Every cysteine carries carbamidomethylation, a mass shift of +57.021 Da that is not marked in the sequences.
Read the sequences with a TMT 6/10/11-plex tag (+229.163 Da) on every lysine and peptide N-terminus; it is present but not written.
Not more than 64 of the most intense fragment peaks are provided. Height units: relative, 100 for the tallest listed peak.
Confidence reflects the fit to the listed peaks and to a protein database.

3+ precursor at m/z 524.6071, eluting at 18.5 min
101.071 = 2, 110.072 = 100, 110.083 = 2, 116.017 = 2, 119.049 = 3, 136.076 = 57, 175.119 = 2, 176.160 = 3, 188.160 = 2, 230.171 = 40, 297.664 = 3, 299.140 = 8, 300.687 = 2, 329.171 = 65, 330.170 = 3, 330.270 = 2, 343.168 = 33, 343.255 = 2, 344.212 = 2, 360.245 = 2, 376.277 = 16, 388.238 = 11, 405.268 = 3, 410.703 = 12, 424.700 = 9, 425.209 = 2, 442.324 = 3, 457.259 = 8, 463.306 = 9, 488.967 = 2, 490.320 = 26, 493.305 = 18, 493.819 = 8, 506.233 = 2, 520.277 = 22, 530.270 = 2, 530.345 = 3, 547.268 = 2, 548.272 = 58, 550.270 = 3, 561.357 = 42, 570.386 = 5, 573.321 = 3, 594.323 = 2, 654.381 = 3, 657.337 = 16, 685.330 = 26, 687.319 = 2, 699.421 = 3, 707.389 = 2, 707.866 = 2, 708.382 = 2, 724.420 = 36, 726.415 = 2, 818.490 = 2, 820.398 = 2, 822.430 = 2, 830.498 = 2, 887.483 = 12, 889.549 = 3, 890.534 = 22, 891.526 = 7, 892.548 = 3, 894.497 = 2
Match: GTCHYYANK (0.99)
Formula: C64[13C]8H108N16[15N]2O19S; Precursor mass error: +1.7 ppm; Backbone bonds with an ion: 7 of 8; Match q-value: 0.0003; Protein: Collagen alpha-2(IV) chain (COL4A2, P08572); Location: 1663-1671; Measured neutral mass: 1570.799 Da
Assigned peaks:
101.071 = 2 n/a, 110.072 = 100 imm H, 110.083 = 2 n/a, 116.017 = 2 n/a, 119.049 = 3 n/a, 136.076 = 57 imm Y, 175.119 = 2 n/a, 176.160 = 3 n/a, 188.160 = 2 n/a, 230.171 = 40 whole tag, 297.664 = 3 n/a, 299.140 = 8 n/a, 300.687 = 2 n/a, 329.171 = 65 n/a, 330.170 = 3 n/a, 330.270 = 2 n/a, 343.168 = 33 b4^2, 343.255 = 2 n/a, 344.212 = 2 n/a, 360.245 = 2 a2, 376.277 = 16 y1, 388.238 = 11 b2, 405.268 = 3 n/a, 410.703 = 12 n/a, 424.700 = 9 b5^2, 425.209 = 2 n/a, 442.324 = 3 n/a, 457.259 = 8 n/a, 463.306 = 9 n/a, 488.967 = 2 n/a, 490.320 = 26 y2, 493.305 = 18 n/a, 493.819 = 8 n/a, 506.233 = 2 b6^2, 520.277 = 22 a3, 530.270 = 2 n/a, 530.345 = 3 n/a, 547.268 = 2 n/a, 548.272 = 58 b3, 550.270 = 3 n/a, 561.357 = 42 y3, 570.386 = 5 n/a, 573.321 = 3 n/a, 594.323 = 2 n/a, 654.381 = 3 n/a, 657.337 = 16 a4, 685.330 = 26 b4, 687.319 = 2 n/a, 699.421 = 3 n/a, 707.389 = 2 y4-NH3, 707.866 = 2 n/a, 708.382 = 2 n/a, 724.420 = 36 y4, 726.415 = 2 n/a, 818.490 = 2 n/a, 820.398 = 2 n/a, 822.430 = 2 n/a, 830.498 = 2 n/a, 887.483 = 12 y5, 889.549 = 3 n/a, 890.534 = 22 n/a, 891.526 = 7 n/a, 892.548 = 3 n/a, 894.497 = 2 n/a

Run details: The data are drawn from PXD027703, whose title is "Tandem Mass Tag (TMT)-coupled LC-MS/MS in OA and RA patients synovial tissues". Sample source (organism): Homo sapiens. Recorded for this sample: run type: fraction series; material: synovial tissue; mixed groups: rheumatoid arthritis pools and osteoarthritis pools; extract: high pH reversed-phase peptide fraction. The sample was digested using trypsin. The instrument was Q Exactive, and the fragmentation method was HCD.